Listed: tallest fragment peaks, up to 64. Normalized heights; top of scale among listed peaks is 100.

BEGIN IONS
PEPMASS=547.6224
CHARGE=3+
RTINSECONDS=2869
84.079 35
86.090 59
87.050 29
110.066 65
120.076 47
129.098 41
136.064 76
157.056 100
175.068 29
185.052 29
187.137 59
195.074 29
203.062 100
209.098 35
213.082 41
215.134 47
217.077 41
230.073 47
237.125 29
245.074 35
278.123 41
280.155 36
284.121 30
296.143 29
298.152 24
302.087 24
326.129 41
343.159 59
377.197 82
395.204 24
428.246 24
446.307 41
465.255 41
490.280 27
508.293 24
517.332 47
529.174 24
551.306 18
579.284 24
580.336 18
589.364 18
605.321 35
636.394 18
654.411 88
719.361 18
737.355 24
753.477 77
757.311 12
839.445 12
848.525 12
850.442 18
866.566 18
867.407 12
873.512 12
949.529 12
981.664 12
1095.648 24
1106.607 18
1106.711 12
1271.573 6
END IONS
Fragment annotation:
mz,ion
446.307,y4
654.411,y6 +HA
753.477,y7 +V
866.566,y8 +I
1095.648,y10 +ND
636.394,y6-H2O
757.311,b7-H2O
296.143,internal HAS
465.255,internal DIVH
Assignment: SDETLNDIVHASVLK
Assignment confidence: 99%
PTMs: none
Chemical formula: C70H117N19O26
Theoretical neutral mass: 1639.8417 Da
Precursor error: +2.2 ppm
Bond coverage: 5 of 14

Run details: Cleaved with trypsin.